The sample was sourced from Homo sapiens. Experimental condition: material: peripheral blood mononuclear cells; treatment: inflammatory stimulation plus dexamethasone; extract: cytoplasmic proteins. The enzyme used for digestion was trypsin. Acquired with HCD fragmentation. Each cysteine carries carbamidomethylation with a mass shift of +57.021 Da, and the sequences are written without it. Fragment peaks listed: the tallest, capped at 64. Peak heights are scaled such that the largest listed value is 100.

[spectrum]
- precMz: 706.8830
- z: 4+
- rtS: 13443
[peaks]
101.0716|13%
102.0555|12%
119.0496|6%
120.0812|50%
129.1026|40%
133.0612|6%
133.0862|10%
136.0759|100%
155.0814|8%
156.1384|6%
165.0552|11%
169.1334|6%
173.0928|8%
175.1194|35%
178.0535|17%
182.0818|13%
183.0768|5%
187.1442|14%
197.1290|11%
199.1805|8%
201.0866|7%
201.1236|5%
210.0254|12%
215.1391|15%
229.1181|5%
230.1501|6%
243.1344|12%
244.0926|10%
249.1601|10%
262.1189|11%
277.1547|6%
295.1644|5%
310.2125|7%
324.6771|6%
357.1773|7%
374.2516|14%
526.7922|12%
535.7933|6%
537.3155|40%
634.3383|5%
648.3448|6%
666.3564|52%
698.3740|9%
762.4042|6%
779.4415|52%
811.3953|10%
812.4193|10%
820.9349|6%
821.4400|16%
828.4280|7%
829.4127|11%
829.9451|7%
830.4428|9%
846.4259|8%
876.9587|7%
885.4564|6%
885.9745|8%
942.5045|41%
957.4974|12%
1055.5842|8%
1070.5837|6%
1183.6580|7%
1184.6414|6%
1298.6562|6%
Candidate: EALERTEKLLETIDQLYLEYAKR (near certain)
Chemical formula: C126H206N32O41 | Monoisotopic mass: 2823.5018 Da | Matched intensity: 69% | Cleavages seen: 14 of 22 | Source protein: Alpha-actinin-1 (ACTN1, P12814) | Protein positions: 495-517 | Species: Homo sapiens | Residues the ladder does not order: E1-A2, L3-E7, E11-I13, A21-K22
Fragment annotation:
mz,ion
101.0716,Q immonium
102.0555,a1
136.0759,Y immonium
173.0928,a2
175.1194,y1
183.0768,b2-H2O
187.1442,int(TI-CO)
197.1290,int(TI-H2O)
201.0866,b2
201.1236,int(ID-CO)
215.1391,int(TI)
229.1181,int(ID)
243.1344,int(LE)
244.0926,int(DQ)
249.1601,int(LY-CO)
277.1547,int(LY)
324.6771,y5-H2O²⁺
357.1773,int(IDQ)
374.2516,y3
526.7922,b9-H2O²⁺
535.7933,b9²⁺
537.3155,y4
648.3448,y5-H2O
666.3564,y5
698.3740,b12-H2O²⁺
762.4042,y6-NH3
779.4415,y6
811.3953,b7-H2O
812.4193,b14-H2O²⁺
821.4400,b14²⁺
829.4127,b7
876.9587,b15-NH3²⁺
885.4564,b15²⁺
942.5045,y7
957.4974,b8
1055.5842,y8
1070.5837,b9
1183.6580,b10
1298.6562,y10